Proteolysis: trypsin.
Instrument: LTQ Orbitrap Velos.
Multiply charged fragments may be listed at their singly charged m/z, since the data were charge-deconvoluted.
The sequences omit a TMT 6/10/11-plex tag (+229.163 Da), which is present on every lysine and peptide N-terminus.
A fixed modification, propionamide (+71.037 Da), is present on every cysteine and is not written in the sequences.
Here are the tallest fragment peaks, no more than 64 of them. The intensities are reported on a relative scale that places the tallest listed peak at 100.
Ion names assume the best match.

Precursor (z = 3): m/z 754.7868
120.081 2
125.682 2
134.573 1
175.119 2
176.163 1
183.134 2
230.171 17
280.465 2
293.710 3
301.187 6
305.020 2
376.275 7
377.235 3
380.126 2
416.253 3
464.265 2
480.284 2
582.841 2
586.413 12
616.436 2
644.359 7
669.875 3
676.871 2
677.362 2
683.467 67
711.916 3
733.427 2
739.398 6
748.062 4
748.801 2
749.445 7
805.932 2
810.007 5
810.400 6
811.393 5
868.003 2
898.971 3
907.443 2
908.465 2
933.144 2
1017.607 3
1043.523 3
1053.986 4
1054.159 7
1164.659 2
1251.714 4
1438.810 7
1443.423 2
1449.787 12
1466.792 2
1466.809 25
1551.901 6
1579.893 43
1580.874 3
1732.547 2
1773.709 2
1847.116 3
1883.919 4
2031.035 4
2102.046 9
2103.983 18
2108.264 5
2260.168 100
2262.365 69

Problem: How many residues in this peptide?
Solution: Residues: 13.

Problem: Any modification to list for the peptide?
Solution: Modifications to report: none.

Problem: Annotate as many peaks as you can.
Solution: y1 at 376.28, y3 at 586.41, y3^2 at 293.71, y4 at 683.47, y10^2 at 810.01, y12 at 1847.12, b1 at 416.25, b3 at 644.36, b5^2 at 582.84, b6 at 1251.71, b7^2 at 669.88, b8 at 1466.81, b9 at 1579.89, b8-NH3 at 1449.79, a8 at 1438.81, a9 at 1551.90, cleaved tag at 230.17

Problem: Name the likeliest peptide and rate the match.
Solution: WIDKYSSQLPPLK (firm)

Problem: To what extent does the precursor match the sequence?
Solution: The error is -0.3 ppm, given a calculated m/z of 754.7870.